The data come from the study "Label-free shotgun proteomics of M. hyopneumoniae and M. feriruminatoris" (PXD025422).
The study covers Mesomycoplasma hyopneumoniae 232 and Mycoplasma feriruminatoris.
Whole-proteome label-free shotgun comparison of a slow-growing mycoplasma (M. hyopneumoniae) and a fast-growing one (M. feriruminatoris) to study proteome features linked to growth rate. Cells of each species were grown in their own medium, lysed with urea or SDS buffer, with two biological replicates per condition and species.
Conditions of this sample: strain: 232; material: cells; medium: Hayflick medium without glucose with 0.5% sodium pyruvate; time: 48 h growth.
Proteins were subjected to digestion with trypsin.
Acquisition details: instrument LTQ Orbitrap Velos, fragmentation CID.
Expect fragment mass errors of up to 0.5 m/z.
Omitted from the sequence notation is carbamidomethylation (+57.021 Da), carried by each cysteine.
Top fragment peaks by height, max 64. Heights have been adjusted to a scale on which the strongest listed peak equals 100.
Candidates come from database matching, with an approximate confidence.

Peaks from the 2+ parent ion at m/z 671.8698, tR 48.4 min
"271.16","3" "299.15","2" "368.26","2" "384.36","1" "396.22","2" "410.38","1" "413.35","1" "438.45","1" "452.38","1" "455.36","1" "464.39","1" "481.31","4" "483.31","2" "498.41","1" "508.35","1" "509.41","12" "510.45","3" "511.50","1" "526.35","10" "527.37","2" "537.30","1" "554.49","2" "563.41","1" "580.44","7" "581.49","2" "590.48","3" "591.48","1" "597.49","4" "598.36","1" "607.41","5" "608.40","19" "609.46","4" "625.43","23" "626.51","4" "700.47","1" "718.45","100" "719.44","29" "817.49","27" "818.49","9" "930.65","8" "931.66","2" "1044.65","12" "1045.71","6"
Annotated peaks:
299.15,b4
396.22,b5-NH3
509.41,b6-NH3
510.45,b6-NH3 isotope
526.35,b6
527.37,b6 isotope
597.49,a7
607.41,b7-H2O
608.40,b7-NH3
609.46,b7-NH3 isotope
625.43,b7
626.51,b7 isotope
718.45,y8
719.44,y8 isotope
817.49,y9
818.49,y9 isotope
930.65,y10
931.66,y10 isotope
1044.65,y11
1045.71,y11 isotope
Possible peptides:
1. AAGVNLVPSSTGAAK, 0.90
Elemental formula: C57H99N17O20
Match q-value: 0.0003
Protein match: Glyceraldehyde-3-phosphate dehydrogenase (gap, Q602B4)
Protein's organism: Mesomycoplasma hyopneumoniae
Precursor neutral mass: 1341.725 Da
Order not shown by the fragments: A1-V4, P8-K15